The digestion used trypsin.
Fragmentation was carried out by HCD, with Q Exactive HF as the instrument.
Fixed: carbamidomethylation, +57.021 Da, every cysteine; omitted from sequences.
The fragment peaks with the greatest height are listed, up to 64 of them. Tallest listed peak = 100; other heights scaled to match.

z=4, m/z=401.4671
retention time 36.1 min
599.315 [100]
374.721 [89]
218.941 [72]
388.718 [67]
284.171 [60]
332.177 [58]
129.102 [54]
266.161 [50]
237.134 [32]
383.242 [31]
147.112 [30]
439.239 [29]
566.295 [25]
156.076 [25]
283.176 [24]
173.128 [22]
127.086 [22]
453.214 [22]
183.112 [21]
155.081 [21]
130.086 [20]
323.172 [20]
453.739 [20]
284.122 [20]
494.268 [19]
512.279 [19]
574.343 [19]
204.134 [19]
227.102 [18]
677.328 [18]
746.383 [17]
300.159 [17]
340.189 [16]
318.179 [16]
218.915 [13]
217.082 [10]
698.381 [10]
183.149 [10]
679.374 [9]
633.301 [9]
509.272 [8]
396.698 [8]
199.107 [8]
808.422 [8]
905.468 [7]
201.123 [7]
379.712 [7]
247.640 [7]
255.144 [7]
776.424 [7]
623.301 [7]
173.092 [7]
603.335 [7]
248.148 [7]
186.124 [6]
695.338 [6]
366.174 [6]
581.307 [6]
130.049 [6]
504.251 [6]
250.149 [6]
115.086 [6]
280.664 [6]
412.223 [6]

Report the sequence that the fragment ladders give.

The precursor has m/z 401.4671 and charge 4+, which gives a neutral mass of 1601.839 Da.

y ions, from the C-terminus, starting at water plus a proton (19.018):
y1 147.112: +128.094 = K
y2 284.171: +137.059 = H
y3 383.242: +99.071 = V
y4 512.279: +129.037 = E
y5 599.315: +87.036 = S
y6 698.381: +99.066 = V
From: last y ion; to: whole peptide (MH+); difference: 904.47 = an open gap

b ladder, read from the N-terminal end, beginning with a proton (1.007):
b2 155.081: +154.074 = a gap that could be G + P
b3 283.176: +128.095 = K
b5 509.272: +226.096 = a gap that could be E + P
b6 566.295: +57.023 = G
b8 776.424: +210.129 = a gap that could be L/I + P
b9 905.468: +129.044 = E

Putting the steps together: <gap 154.074>K<gap 226.096>G<gap 210.129>EVSEVHK. This is not a full sequence.

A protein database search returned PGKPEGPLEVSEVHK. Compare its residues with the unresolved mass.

154.074: PG, 154.074 by calculation
226.096: PE, 226.095 by calculation
210.129: PL, 210.137 by calculation
Peptide mass: 1601.841 Da (calculated).

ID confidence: 99%
Fragment matches: 127.09 is a2, 129.10 is y1-18, 130.09 is y1-17, 147.11 is y1, 155.08 is b2, 186.12 is int GK, 199.11 is int PE-28, 217.08 is int SE, 227.10 is int PE, 237.13 is int VH, 247.64 is y4-18^2, 255.14 is b5^2, 266.16 is y2-18, 283.18 is b3, 284.12 is int PEG, 284.17 is y2, 300.16 is y5^2, 323.17 is b7-18^2, 332.18 is b7^2, 366.17 is int EVH, 379.71 is b8-18^2, 383.24 is y3, 388.72 is b8^2, 494.27 is y4-18, 509.27 is b5, 512.28 is y4, 566.30 is b6, 581.31 is y5-18, 599.32 is y5, 623.30 is int PEGPLE, 698.38 is y6, 776.42 is b8, 905.47 is b9